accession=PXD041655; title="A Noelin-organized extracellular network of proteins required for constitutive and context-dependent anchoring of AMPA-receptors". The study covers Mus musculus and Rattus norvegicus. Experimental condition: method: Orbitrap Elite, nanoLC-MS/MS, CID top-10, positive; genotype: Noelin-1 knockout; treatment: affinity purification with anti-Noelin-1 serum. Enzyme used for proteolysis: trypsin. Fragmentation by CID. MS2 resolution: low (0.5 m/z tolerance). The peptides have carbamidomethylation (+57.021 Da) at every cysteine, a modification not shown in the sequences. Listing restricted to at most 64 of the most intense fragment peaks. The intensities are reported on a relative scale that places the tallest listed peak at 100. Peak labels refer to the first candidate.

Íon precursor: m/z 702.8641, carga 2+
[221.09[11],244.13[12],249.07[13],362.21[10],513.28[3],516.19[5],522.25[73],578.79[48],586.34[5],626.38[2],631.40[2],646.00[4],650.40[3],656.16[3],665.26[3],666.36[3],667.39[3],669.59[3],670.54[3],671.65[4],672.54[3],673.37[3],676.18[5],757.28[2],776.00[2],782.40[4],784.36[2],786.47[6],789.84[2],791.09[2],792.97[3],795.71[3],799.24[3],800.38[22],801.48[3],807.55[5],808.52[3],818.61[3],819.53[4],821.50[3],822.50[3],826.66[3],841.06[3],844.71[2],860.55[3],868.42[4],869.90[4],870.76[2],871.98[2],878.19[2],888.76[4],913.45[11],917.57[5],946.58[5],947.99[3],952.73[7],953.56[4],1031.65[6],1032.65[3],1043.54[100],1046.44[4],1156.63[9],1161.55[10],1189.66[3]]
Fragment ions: 244.13 is y2 | 586.34 is y5 | 786.47 is y7 | 946.58 is y8 | 1043.54 is y9 | 522.25 is y9(2+) | 1156.63 is y10 | 578.79 is y10(2+) | 249.07 is b2 | 362.21 is b3 | 819.53 is b7 | 1161.55 is b10 | 221.09 is a2
Interpretation: TFLPCTVNLDPK
Est. probability: 99%
Close rivals: none
PTMs: only the fixed ones
Calculated mass: 1403.7119 Da
Mass error: +1.3 ppm
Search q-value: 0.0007
Neutral mass: 1403.714 Da